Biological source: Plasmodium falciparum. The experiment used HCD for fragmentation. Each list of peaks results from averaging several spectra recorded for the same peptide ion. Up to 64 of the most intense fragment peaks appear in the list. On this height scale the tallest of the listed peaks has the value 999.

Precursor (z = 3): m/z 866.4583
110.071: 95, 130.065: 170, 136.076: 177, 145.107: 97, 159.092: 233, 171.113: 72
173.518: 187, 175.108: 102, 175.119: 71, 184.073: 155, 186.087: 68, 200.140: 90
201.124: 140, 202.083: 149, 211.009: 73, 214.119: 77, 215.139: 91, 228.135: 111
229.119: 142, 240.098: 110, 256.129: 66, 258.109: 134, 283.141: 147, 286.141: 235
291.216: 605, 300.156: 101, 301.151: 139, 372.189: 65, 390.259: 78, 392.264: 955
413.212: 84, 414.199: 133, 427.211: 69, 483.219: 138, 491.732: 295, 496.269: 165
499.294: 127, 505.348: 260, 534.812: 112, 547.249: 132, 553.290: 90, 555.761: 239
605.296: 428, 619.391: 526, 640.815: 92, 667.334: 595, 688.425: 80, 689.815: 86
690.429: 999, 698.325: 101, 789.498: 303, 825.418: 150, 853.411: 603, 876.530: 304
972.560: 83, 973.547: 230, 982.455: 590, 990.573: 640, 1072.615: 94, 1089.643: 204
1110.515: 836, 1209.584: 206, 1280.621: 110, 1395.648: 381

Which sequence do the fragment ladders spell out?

Precursor m/z 866.4583 at 3+ works out to 2596.353 Da neutral mass.

y-ion series, C-terminus onward, starting at 19.018 (water plus a proton):
y1 291.216: +272.198 = K(+144.10)
y2 392.264: +101.048 = T
y3 505.348: +113.084 = L/I
y4 619.391: +114.043 = N
y5 690.429: +71.038 = A
y6 789.498: +99.069 = V
y7 876.530: +87.032 = S
y8 990.573: +114.043 = N
y9 1089.643: +99.070 = V
Last y -> MH+ (whole peptide): 1507.72 = an unresolved gap

From a start of one proton (1.007), the b ions read from the N-terminal end:
b 496.269: +495.262 = an unresolved gap
b 553.290: +57.021 = G
b 667.334: +114.044 = N
b 853.411: +186.077 = W
b 982.455: +129.044 = E
b 1110.515: +128.060 = Q
b 1209.584: +99.069 = V
b 1280.621: +71.037 = A
b 1395.648: +115.027 = D

b 1395.648 plus y 1089.643 differs from the neutral mass plus two protons by 113.08 = L/I

These singly charged ions give only part of the sequence: <495.262>GNWEQVADLVNSVANLTK[iTRAQ4plex]. Each L may be isoleucine.

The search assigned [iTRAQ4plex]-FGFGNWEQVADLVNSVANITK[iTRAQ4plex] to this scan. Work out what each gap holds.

[iTRAQ4plex]-FGF accounts for the 495.262 gap (calc. 495.260).
Total: 2596.353 Da calculated, 2596.353 Da from the precursor.

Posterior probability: 0.99
Peak labels:
145.107,cleaved tag
159.092,immonium W
171.113,internal-VA
184.073,internal-NS-H2O
186.087,internal-AN
200.140,internal-QV-CO
201.124,internal-DL-CO
202.083,internal-NS
214.119,internal-VN
215.139,internal-IT
228.135,internal-QV
229.119,internal-DL
240.098,internal-EQ-H2O
258.109,internal-EQ
283.141,internal-VNS-H2O
286.141,internal-VAD
291.216,y1
300.156,internal-ADL
301.151,internal-VNS
372.189,internal-NSVA
392.264,y2
414.199,internal-QVAD
496.269,b3
505.348,y3
553.290,b4
619.391,y4
667.334,b5
690.429,y5
789.498,y6
825.418,a6
853.411,b6
876.530,y7
972.560,y8-H2O
973.547,y8-NH3
982.455,b7
990.573,y8
1072.615,y9-NH3
1089.643,y9
1110.515,b8
1209.584,b9
1280.621,b10
1395.648,b11